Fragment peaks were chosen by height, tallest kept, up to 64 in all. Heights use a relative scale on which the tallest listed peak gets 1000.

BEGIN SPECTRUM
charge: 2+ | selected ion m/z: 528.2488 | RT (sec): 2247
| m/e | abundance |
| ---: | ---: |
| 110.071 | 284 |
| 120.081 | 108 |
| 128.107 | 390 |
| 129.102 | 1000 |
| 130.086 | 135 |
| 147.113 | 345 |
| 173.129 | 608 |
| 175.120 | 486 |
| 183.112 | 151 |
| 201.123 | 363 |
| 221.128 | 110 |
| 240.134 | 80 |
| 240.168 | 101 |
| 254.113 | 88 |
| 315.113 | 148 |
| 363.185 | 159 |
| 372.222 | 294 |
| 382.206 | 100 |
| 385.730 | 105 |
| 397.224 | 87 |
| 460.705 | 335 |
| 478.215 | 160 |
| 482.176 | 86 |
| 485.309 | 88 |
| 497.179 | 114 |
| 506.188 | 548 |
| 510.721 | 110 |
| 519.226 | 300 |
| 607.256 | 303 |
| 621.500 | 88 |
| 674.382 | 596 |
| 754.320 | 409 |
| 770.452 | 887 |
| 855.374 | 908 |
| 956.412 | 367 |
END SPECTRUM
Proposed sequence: VTTFEDSEK - 99%
Modified residues: none | Chemical formula: C45H70N10O19 | Calculated mass: 1054.4819 Da | Precursor error: +1.1 ppm | Bond coverage: 7 of 8 | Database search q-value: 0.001 | Observed mass: 1054.483 Da
Labelled peaks:
120.081,F immonium
129.102,y1-H2O+
130.086,y1-NH3+
147.113,y1+
173.129,a2+
183.112,b2-H2O+
201.123,b2+
363.185,y3+
478.215,y4+
607.256,y5+
754.320,y6+
855.374,y7+
956.412,y8+

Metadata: Digested with trypsin. Instrument used: Q Exactive.